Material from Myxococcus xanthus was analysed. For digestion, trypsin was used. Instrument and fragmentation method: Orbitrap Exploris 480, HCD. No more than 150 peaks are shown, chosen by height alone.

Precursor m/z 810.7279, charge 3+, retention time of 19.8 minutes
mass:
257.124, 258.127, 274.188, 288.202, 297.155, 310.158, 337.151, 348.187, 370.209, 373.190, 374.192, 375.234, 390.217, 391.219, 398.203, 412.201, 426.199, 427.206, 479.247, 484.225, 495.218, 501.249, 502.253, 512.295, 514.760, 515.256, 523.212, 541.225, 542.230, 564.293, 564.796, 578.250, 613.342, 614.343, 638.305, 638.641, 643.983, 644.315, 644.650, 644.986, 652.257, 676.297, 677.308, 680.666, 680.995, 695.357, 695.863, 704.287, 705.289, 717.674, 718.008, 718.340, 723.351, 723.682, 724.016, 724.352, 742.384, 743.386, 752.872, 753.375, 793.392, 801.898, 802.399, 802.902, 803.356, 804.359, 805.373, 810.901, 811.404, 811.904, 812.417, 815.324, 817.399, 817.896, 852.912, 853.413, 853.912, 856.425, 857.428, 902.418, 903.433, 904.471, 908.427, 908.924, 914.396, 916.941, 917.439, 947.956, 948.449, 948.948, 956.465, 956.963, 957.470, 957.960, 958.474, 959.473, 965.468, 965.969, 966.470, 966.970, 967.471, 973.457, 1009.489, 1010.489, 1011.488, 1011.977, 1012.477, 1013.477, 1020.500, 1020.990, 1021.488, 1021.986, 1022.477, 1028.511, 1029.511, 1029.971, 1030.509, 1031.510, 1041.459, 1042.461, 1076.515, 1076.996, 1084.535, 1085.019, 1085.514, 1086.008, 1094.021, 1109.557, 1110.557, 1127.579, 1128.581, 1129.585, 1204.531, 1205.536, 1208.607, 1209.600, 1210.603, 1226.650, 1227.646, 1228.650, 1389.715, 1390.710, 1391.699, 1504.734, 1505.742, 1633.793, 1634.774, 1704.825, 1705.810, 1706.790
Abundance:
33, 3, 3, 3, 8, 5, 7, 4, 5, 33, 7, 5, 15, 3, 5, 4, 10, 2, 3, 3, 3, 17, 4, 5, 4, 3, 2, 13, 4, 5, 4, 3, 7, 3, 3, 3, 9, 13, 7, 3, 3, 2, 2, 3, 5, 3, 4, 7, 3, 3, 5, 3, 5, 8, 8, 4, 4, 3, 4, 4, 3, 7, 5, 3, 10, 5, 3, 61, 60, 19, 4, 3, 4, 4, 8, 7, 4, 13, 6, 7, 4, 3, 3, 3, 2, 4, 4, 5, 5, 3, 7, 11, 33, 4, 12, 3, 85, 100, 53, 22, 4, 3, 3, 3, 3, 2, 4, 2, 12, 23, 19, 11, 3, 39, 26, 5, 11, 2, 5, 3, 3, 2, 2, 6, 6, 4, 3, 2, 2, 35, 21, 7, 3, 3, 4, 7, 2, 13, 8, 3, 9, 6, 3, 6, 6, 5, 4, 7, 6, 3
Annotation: 274.188 (y2); 375.234 (y3); 512.295 (y4); 613.342 (y5); 742.384 (y6); 856.425 (y7); 957.470 (y8); 479.247 (y8++); 1028.511 (y9); 514.760 (y9++); 1127.579 (y10); 564.293 (y10++); 1226.650 (y11); 1389.715 (y12); 695.357 (y12++); 1504.734 (y13); 752.872 (y13++); 1633.793 (y14); 817.399 (y14++); 1704.825 (y15); 852.912 (y15++); 916.941 (y16++); 965.468 (y17++); 373.190 (b3); 501.249 (b4); 1041.459 (b9); 1204.531 (b10); 1011.488 (y9-NH3); 1109.557 (y10-H2O); 956.465 (y17-H2O++); 956.963 (y17-NH3++); 1020.500 (y18-H2O++); 1020.990 (y18-NH3++); 1085.019 (y19-NH3++); 484.225 (b4-NH3); 908.427 (b8-H2O); 1013.477 (a9); 257.124 (internal QQ); 297.155 (internal PQA); 370.209 (internal LQQ); 426.199 (internal PQAE); 541.225 (internal PQAED); 704.287 (internal PQAEDY); 258.127 (internal QQ iso1); 374.192 (b3 iso1); 427.206 (internal PQAE iso1); 502.253 (b4 iso1); 542.230 (internal PQAED iso1); 564.796 (y10++ iso1); 614.343 (y5 iso1); 695.863 (y12++ iso1); 705.289 (internal PQAEDY iso1); 743.386 (y6 iso1); 753.375 (y13++ iso1); 817.896 (y14++ iso1); 853.413 (y15++ iso1); 853.912 (y15++ iso2); 857.428 (y7 iso1); 917.439 (y16++ iso1); 958.474 (y8 iso1); 959.473 (y8 iso2); 965.969 (y17++ iso1); 966.470 (y17++ iso2); 966.970 (y17++ iso3); 1021.488 (y18-NH3++ iso1); 1021.986 (y18-NH3++ iso2); 1029.511 (y9 iso1); 1030.509 (y9 iso2); 1031.510 (y9 iso3); 1042.461 (b9 iso1); 1085.514 (y19-NH3++ iso1); 1086.008 (y19-NH3++ iso2); 1110.557 (y10-H2O iso1); 1128.581 (y10 iso1); 1129.585 (y10 iso2); 1205.536 (b10 iso1); 1227.646 (y11 iso1); 1228.650 (y11 iso2); 1390.710 (y12 iso1); 1505.742 (y13 iso1)
Top candidate: MLQQPQAEDYVVATNETHTVR, probability 99%
Modifications: none
Mass error: -1.1 ppm
Bond coverage: 17 of 20
Taxon: Myxococcus xanthus
Measured neutral mass: 2429.162 Da